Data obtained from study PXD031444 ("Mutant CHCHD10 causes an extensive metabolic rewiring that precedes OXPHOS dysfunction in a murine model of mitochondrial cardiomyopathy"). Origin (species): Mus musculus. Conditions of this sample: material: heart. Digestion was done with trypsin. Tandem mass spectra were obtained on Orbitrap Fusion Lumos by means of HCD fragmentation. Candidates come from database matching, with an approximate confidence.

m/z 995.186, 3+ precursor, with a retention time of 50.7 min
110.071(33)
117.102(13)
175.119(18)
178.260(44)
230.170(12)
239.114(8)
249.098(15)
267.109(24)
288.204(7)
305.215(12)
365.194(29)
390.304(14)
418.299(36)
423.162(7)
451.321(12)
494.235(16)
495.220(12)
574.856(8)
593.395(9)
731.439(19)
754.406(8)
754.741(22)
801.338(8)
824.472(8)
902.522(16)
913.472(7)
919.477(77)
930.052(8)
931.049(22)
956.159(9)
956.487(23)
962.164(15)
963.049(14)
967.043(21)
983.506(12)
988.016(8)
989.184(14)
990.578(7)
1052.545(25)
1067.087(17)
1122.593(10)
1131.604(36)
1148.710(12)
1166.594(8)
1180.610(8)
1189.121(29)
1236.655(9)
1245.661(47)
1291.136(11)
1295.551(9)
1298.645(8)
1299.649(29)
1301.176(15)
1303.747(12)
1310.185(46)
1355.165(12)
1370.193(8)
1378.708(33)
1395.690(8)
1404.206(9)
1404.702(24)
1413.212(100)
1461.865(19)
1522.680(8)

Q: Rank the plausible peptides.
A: VQHELDEAEERADIAESQVNK(tmtpro)LR
Certainty: confident, 99%
Other contenders: none

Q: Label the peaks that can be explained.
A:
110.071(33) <imm(H)>
117.102(13) <n/a>
175.119(18) <y1+>
178.260(44) <n/a>
230.170(12) <n/a>
239.114(8) <int HE-CO>
249.098(15) <int HE-H2O>
267.109(24) <int HE>
288.204(7) <y2+>
305.215(12) <tag ion>
365.194(29) <b3+>
390.304(14) <n/a>
418.299(36) <n/a>
423.162(7) <n/a>
451.321(12) <n/a>
494.235(16) <b4+>
495.220(12) <int HELD>
574.856(8) <y7++>
593.395(9) <n/a>
731.439(19) <y10++>
754.406(8) <n/a>
754.741(22) <n/a>
801.338(8) <n/a>
824.472(8) <y12++>
902.522(16) <y13++>
913.472(7) <n/a>
919.477(77) <y21+++>
930.052(8) <n/a>
931.049(22) <n/a>
956.159(9) <n/a>
956.487(23) <n/a>
962.164(15) <y22+++>
963.049(14) <n/a>
967.043(21) <y14++>
983.506(12) <n/a>
988.016(8) <n/a>
989.184(14) <parent-H2O+++>
990.578(7) <n/a>
1052.545(25) <n/a>
1067.087(17) <y16++>
1122.593(10) <y17-H2O++>
1131.604(36) <y17++>
1148.710(12) <y7+>
1166.594(8) <n/a>
1180.610(8) <y18-NH3++>
1189.121(29) <y18++>
1236.655(9) <y19-H2O++>
1245.661(47) <y19++>
1291.136(11) <n/a>
1295.551(9) <n/a>
1298.645(8) <n/a>
1299.649(29) <n/a>
1301.176(15) <y20-H2O++>
1303.747(12) <n/a>
1310.185(46) <y20++>
1355.165(12) <n/a>
1370.193(8) <y21-NH3++>
1378.708(33) <y21++>
1395.690(8) <n/a>
1404.206(9) <n/a>
1404.702(24) <n/a>
1413.212(100) <n/a>
1461.865(19) <y10+>
1522.680(8) <b13+>